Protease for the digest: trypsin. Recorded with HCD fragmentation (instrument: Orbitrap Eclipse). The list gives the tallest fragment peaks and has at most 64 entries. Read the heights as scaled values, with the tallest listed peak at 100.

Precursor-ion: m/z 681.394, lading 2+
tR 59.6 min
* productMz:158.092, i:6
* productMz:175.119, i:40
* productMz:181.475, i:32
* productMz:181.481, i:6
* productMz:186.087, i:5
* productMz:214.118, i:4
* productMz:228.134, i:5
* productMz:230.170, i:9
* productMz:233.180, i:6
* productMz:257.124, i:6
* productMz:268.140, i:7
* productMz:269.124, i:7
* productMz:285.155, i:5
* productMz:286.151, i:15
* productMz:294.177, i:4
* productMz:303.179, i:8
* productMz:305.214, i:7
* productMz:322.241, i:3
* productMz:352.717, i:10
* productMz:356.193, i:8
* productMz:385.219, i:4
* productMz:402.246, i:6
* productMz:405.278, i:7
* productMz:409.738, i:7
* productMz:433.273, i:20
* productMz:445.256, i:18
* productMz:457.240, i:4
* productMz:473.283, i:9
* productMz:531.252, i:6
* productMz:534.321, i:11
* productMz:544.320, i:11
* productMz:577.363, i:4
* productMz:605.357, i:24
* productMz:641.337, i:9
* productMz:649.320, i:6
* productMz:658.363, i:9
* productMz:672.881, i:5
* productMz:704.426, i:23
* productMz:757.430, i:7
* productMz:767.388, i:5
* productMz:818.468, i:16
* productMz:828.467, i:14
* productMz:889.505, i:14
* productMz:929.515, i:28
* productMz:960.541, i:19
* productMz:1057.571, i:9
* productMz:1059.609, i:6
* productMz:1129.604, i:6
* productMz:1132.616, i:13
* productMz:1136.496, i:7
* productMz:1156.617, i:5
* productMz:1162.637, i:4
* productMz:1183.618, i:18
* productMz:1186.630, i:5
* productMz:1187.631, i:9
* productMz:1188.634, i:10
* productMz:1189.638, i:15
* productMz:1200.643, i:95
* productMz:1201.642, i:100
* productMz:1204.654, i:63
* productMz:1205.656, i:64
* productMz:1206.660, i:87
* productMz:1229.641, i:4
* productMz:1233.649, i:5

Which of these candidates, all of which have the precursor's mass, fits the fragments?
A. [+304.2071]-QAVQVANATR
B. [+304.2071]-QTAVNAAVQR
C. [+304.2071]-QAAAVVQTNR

The answer is B. Match counts for b and y ions: 3 for A, 17 for B and 3 for C.

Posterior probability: 0.99
Fragment annotation: [(175.119, "y1"), (303.179, "y2"), (402.246, "y3"), (473.283, "y4"), (544.320, "y5"), (658.363, "y6"), (757.430, "y7"), (828.467, "y8"), (929.515, "y9"), (433.273, "b1"), (534.321, "b2"), (605.357, "b3"), (704.426, "b4"), (818.468, "b5"), (889.505, "b6"), (960.541, "b7"), (1059.609, "b8"), (158.092, "y1-NH3"), (286.151, "y2-NH3"), (385.219, "y3-NH3"), (641.337, "y6-NH3"), (405.278, "a1"), (577.363, "a3"), (672.881, "prec-NH3^2"), (257.124, "internal NAA"), (285.155, "internal AVN"), (356.193, "internal AVNA"), (305.214, "whole tag")]